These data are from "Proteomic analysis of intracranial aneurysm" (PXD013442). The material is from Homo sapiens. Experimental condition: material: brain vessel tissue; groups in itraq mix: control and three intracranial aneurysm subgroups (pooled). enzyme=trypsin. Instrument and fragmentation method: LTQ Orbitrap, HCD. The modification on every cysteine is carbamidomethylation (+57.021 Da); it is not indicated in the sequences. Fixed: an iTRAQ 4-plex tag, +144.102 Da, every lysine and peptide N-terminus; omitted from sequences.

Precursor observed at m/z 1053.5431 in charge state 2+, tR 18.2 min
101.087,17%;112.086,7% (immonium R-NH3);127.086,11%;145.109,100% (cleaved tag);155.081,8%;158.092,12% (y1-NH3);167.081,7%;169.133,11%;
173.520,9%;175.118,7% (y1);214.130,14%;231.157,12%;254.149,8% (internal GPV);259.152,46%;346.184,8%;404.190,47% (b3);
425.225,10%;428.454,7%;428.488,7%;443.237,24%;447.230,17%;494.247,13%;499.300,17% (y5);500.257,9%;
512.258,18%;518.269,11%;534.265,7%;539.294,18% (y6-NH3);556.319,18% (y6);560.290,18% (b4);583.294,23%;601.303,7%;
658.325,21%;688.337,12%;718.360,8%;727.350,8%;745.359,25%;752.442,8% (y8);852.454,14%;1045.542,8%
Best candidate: SGDRGETGPAGPAGPVGPVGAR, probability 0.90
Molecular formula: C85[13C]3H144N29[15N]O30; Calculated mass: 2105.0736 Da; Explained intensity: 40%; Source protein: Collagen alpha-1(I) chain (COL1A1, P02452); Protein positions: 1063-1084; Stretches of unproven order: S1-D3, G5-G14, P15-V16, P18-A21